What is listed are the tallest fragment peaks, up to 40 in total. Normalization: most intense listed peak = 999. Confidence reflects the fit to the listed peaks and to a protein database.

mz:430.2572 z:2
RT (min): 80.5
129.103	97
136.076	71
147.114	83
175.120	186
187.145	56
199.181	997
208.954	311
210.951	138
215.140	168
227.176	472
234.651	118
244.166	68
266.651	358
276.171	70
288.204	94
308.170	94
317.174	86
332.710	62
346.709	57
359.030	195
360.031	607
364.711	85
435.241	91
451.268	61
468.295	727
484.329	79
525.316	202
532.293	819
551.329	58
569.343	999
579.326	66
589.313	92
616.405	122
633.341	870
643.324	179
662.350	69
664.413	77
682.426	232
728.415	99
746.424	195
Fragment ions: 175.120 [y1 +R] | 288.204 [y2 +I] | 435.241 [y3 +M(ox)] | 532.293 [y4 +P] | 266.651 [y4++] | 633.341 [y5 +T] | 317.174 [y5++] | 746.424 [y6 +L] | 227.176 [b2 +LL] | 468.295 [y4-CH4SO] | 234.651 [y4-CH4SO++] | 569.343 [y5-CH4SO] | 308.170 [y5-H2O++] | 682.426 [y6-CH4SO] | 728.415 [y6-H2O] | 364.711 [y6-H2O++] | 199.181 [a2] | 187.145 [internal LT-CO] | 215.140 [internal LT]
Top candidate: LLTPM(ox)IR
Certainty: 99%
PTMs: oxidation on M5
Formula: C38H70N10O10S
Theoretical neutral mass: 858.4997 Da
Explained intensity: 71%
Measured neutral mass: 858.500 Da
Stretches of unproven order: none

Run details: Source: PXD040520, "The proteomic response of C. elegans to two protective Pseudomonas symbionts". Biological source: Caenorhabditis elegans. Conditions of this sample: material: whole body; genotype: wild type; treatment: Pseudomonas lurida MYb11; time: 12 h post L4 (young adult); medium: peptone-free medium plates. Digestion protease: trypsin. MS2 spectra: HCD, acquired on Orbitrap Fusion Lumos.